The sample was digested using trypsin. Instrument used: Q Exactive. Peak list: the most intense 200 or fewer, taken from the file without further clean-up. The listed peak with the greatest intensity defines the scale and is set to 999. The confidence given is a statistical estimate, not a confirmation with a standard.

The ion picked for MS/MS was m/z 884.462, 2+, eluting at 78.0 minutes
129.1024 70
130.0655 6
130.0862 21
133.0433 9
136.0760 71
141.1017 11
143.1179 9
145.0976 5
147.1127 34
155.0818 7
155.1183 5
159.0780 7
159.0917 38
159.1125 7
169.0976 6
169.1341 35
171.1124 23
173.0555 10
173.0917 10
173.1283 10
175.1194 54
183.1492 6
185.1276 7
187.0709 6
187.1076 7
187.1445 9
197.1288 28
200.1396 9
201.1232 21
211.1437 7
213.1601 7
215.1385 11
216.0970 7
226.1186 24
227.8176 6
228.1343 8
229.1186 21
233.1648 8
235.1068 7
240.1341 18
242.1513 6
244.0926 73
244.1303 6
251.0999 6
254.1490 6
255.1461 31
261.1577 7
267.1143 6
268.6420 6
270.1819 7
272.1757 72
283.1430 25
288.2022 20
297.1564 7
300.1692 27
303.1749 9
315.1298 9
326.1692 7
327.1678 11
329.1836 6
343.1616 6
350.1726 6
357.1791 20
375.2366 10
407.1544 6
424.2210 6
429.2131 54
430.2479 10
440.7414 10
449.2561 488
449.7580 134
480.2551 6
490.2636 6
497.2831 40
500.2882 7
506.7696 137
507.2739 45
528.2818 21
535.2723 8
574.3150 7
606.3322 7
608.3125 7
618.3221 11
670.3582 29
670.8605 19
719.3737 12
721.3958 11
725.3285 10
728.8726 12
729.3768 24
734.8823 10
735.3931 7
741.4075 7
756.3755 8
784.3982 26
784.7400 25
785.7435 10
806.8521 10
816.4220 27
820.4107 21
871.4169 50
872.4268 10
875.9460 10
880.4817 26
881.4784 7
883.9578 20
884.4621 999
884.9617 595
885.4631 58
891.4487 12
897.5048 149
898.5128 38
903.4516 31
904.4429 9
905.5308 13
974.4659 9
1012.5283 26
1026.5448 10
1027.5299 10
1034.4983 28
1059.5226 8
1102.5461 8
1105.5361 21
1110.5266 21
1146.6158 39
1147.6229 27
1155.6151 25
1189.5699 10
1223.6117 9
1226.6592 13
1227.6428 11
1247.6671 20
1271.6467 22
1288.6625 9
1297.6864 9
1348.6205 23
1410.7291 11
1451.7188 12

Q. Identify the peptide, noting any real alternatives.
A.
1. WIEVLDDPFRPQPR, probability 99%

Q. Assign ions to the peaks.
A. immonium W = 159.0917; y1 = 175.1194; int. EV-CO = 201.1232; int. VL = 213.1601; int. PQ = 226.1186; int. EV = 229.1186; y2-NH3 = 255.1461; y2 = 272.1757; b2 = 300.1692; b3 = 429.2131; y7-NH3++ = 440.7414; y7++ = 449.2561; y7++ isotope = 449.7580; y4-NH3 = 480.2551; y4 = 497.2831; a4 = 500.2882; y8++ = 506.7696; y8++ isotope = 507.2739; b4 = 528.2818; y11++ = 670.3582; y11++ isotope = 670.8605; y12++ = 734.8823; b7 = 871.4169; b7 isotope = 872.4268; p-NH3++ = 875.9460; y7-NH3 = 880.4817; y7-NH3 isotope = 881.4784; p++ = 884.4621; p++ isotope = 884.9617; p++ 2nd isotope = 885.4631; y7 = 897.5048; y7 isotope = 898.5128; y8 = 1012.5283; y9-NH3 = 1110.5266; y10-NH3 = 1223.6117; b10 = 1271.6467; y12-NH3 = 1451.7188
Probable co-eluting peptide: DGAIYTPQTTLSGMLAK, charge 2, m/z 883.96; its peaks: y1 = 147.1127; b2 = 173.0555; b3 = 244.0926; b4 = 357.1791; y6 = 606.3322; y11 = 1146.6158; y12 = 1247.6671; y13 = 1410.7291